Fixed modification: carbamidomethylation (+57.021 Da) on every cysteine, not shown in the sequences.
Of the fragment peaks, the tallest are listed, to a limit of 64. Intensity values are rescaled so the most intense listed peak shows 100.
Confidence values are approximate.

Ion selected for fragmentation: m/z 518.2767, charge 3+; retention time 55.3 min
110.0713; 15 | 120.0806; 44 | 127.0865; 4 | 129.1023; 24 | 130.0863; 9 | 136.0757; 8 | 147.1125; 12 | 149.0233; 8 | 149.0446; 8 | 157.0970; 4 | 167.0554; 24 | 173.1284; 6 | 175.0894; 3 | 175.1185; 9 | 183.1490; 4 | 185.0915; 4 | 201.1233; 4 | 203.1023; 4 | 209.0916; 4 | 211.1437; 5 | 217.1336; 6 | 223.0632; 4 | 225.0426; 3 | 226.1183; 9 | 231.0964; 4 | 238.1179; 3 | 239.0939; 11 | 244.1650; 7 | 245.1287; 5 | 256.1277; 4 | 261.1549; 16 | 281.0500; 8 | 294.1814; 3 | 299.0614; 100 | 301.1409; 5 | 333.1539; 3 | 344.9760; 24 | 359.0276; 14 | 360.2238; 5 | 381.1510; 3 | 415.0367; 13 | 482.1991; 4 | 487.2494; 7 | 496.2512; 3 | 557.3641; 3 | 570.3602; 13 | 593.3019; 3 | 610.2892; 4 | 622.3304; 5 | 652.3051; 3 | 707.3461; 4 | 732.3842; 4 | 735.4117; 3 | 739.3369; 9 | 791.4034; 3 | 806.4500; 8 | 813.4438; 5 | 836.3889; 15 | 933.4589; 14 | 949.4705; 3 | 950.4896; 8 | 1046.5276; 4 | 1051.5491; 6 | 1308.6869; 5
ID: FPSAVTHNEPLVNK - confident, 99%
Elemental formula: C70H109N19O21 | Precursor mass error: +2.4 ppm | Cleavages seen: 7 of 13 | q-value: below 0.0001 | Precursor neutral mass: 1551.808 Da | Order not fixed by the main ion series: F1-P2, S3-V5, T6-H7, N8-E9, P10-L11
Peak identities: [(110.0713, "imm H"), (120.0806, "imm F"), (129.1023, "y1-H2O"), (130.0863, "y1-NH3"), (147.1125, "y1"), (217.1336, "a2"), (238.1179, "int. PSA-H2O"), (245.1287, "b2"), (256.1277, "int. PSA"), (261.1549, "y2"), (360.2238, "y3"), (381.1510, "int. HNE"), (482.1991, "int. THNE"), (570.3602, "y5"), (593.3019, "int. PSAVTH"), (813.4438, "y7"), (1051.5491, "y9"), (1308.6869, "y12")]

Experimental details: The analysed material came from Schistosoma mansoni. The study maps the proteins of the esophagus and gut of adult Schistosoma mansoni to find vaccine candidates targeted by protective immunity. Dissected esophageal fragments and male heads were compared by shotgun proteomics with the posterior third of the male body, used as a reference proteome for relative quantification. The sample: material: male head; time: adult, 45 days after mouse infection; sex: male. Protease for the digest: trypsin.